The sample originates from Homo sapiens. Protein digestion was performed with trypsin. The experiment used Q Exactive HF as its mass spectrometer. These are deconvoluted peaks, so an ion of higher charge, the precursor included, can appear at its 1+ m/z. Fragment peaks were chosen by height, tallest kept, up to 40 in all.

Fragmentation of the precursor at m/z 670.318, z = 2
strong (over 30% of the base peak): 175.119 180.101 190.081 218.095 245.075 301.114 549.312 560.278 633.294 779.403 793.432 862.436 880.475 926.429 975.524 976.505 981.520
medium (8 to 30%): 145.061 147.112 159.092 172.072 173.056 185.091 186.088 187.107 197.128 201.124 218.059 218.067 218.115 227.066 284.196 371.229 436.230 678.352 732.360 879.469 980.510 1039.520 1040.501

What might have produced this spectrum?
  DGQLM[Oxidation]TELFNR 99%

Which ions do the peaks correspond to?
145.061,a2
173.056,b2
175.119,y1
301.114,b3
436.230,y3
549.312,y4
678.352,y5
779.403,y6
862.436,y7-CH4SO
926.429,y7
975.524,y8-CH4SO
1039.520,y8

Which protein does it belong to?
Threonine synthase-like 1 (THNSL1, Q8IYQ7), residues 583 to 593.